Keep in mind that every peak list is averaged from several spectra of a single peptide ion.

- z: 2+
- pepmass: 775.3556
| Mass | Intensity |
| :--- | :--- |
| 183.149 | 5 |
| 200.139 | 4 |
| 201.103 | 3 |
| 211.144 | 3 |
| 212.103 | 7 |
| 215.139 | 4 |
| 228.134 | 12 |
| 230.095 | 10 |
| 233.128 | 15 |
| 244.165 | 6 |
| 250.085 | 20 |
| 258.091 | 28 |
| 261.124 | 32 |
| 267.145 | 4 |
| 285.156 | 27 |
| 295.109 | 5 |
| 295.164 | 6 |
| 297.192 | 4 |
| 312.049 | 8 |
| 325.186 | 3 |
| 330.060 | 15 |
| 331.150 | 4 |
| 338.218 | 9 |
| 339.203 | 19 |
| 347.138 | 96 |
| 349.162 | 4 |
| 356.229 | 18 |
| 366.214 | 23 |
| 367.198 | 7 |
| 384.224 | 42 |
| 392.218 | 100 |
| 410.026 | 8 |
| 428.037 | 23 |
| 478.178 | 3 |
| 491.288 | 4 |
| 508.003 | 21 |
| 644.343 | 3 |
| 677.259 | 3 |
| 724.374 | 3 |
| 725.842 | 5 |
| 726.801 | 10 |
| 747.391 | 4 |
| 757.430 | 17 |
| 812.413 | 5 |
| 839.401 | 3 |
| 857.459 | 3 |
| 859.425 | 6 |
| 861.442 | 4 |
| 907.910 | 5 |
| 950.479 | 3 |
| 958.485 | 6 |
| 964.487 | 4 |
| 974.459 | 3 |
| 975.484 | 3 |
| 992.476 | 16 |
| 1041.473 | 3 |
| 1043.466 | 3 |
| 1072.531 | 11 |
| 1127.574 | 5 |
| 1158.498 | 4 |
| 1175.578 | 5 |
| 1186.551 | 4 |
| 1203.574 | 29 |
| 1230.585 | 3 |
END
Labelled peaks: y3 (347.138) | b11 (1203.574) | y2 (250.085) | b10 (1072.531) | b2 (212.103) | b8 (958.485) | b7 (859.425) | a11 (1175.578) | b3 (349.162) | b3-H2O (331.150) | b11-NH3 (1186.551) | y4 (478.178)
Leading candidate: NPHPNWIVGGMPC(cam)A
Estimated confidence: 99%
Not ruled out: none close
Modified residues: carbamidomethylation on C13; Calculated monoisotopic mass: 1548.6966 Da; Explained intensity: 25%; Bond coverage: 7 of 13; From protein: Hydrogenase-1 large chain (hyaB, P0ACD8); Order not shown by the fragments: N1-P2, P4-I7, C13-A14

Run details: Sampled organism(s): Escherichia coli. Frag. method: HCD.